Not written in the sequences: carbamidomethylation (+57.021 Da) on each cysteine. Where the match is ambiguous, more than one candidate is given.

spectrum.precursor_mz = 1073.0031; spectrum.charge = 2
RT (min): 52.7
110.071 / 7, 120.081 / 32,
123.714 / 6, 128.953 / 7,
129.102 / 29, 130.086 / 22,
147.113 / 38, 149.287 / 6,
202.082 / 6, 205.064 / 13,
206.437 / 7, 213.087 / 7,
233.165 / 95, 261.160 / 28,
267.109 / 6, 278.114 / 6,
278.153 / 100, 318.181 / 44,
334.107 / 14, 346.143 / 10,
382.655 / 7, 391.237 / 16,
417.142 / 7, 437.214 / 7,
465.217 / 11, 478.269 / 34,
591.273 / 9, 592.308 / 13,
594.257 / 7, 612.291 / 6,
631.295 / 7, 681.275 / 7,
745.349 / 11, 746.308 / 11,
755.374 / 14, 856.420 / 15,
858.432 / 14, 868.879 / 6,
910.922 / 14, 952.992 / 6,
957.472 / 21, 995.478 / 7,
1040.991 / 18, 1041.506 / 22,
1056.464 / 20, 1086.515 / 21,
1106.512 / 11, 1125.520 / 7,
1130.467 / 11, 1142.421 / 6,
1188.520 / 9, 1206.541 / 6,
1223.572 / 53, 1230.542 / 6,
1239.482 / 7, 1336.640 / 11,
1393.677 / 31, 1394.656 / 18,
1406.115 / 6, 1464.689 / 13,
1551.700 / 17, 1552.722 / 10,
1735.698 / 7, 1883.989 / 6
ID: FIGM(ox)ESAGIHETTYNSIMK
Confidence: 0.99
Calculated monoisotopic mass: 2143.9918 Da
Share of listed intensity explained: 71%
Bonds covered: 16 of 18
Measured neutral mass: 2143.992 Da
Order taken from the database: F1-I2, S6-A7
Identified fragments: 110.071 imm H, 120.081 imm F, 129.102 y1-H2O, 130.086 y1-NH3, 147.113 y1, 202.082 internal-NS, 205.064 internal-GM(ox), 233.165 a2, 261.160 b2, 267.109 internal-HE, 278.114 internal-YN, 278.153 y2, 318.181 b3, 334.107 internal-GM(ox)E, 391.237 y3, 437.214 internal-GIHE, 465.217 b4, 478.269 y4, 592.308 y5, 594.257 b5, 612.291 y10++, 745.349 b8-CH4SO, 755.374 y6, 856.420 y7, 858.432 b9-CH4SO, 868.879 b16-H2O++, 957.472 y8, 1086.515 y9, 1188.520 b11, 1206.541 y10-NH3, 1223.572 y10, 1336.640 y11, 1393.677 y12

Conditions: Sample from Homo sapiens. The sample: clinical group: histologically normal; time: adult; material: prostate; extract: basic reversed-phase peptide fractionation; method: basic reversed-phase fractionation, LTQ Orbitrap Elite; fraction: 18. Fragmentation: HCD.